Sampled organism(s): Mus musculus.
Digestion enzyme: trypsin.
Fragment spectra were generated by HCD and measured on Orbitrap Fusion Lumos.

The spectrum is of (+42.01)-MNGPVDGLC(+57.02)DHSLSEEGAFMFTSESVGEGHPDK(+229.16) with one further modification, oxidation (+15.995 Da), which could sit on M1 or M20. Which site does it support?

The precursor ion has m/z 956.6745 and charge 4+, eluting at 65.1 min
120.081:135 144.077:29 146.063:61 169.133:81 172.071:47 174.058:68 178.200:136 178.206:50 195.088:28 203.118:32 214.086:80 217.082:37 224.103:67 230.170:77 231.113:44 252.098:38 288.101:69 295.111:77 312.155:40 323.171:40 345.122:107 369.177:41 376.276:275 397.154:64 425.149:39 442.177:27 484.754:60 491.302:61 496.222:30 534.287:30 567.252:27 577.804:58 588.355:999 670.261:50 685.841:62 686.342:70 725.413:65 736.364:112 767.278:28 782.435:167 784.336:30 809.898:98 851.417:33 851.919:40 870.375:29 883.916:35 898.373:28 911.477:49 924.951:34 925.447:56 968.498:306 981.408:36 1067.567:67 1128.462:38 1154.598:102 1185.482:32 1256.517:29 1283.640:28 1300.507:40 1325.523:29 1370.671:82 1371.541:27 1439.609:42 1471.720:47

The ions b1 at 174.058, b2 at 288.101 and b3 at 345.122 fit M20 and not M1. The location is M20: (+42.01)-MNGPVDGLC(+57.02)DHSLSEEGAFM(+15.99)FTSESVGEGHPDK(+229.16).

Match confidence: 0.99
Labelled peaks: 120.081 -> immonium F | 144.077 -> internal-NG-28 | 146.063 -> a1 | 172.071 -> internal-NG | 174.058 -> b1 | 195.088 -> internal-GH | 217.082 -> internal-SE | 230.170 -> tag ion | 288.101 -> b2 | 295.111 -> internal-FM(+15.99) | 312.155 -> internal-PVD | 345.122 -> b3 | 369.177 -> internal-GPVD | 376.276 -> y1 | 425.149 -> b4-17 | 442.177 -> b4 | 484.754 -> y7^2 | 491.302 -> y2 | 534.287 -> y8^2 | 577.804 -> y9^2 | 588.355 -> y3 | 685.841 -> y11^2 | 686.342 -> y11^2 13C | 725.413 -> y4 | 736.364 -> y12^2 | 782.435 -> y5 | 809.898 -> y13^2 | 911.477 -> y6 | 968.498 -> y7 | 1067.567 -> y8 | 1154.598 -> y9 | 1283.640 -> y10 | 1325.523 -> b12 | 1370.671 -> y11 | 1471.720 -> y12